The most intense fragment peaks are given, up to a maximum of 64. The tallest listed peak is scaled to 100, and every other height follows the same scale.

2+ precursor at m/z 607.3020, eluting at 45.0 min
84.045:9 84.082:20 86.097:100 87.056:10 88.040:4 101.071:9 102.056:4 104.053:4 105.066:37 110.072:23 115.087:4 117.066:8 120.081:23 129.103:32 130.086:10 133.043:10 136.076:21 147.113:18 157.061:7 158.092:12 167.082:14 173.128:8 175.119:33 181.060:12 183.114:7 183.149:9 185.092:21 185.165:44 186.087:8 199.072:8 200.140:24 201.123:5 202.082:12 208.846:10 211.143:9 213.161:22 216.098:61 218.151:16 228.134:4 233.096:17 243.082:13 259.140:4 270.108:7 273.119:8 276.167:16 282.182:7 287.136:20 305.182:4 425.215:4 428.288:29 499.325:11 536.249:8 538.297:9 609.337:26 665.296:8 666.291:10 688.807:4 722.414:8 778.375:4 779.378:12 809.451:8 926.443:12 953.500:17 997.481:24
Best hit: EMGSSIALYSR (99%)
PTMs: none; Chemical formula: C51H84N14O18S; Calculated monoisotopic mass: 1212.5809 Da; Precursor mass error: +7.1 ppm; Matched intensity: 29%; Bonds covered: 7 of 10; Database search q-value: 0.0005; Protein: Histidine kinase/HSP90-like ATPase domain-containing protein (TRAP1, A0ABI7WSF0); Residues: 372-382; Taxon: Felis catus; Precursor neutral mass: 1212.589 Da; Order taken from the database: E1-M2, G3-S4, Y9-S10
Labelled peaks: 84.045: E-H2O immonium; 86.097: L/I immonium; 102.056: a1+; 104.053: M immonium; 136.076: Y immonium; 158.092: y1-NH3+; 175.119: y1+; 233.096: a2+; 243.082: b2-H2O+; 425.215: y3+; 538.297: y4+; 609.337: y5+; 722.414: y6+; 809.451: y7+; 953.500: y9+

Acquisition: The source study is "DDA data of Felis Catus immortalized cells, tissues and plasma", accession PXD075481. The sample was obtained from Felis catus. Sample details: material: brain tissue; health: healthy. Enzyme: trypsin. Run on Q Exactive HF, fragmented with HCD.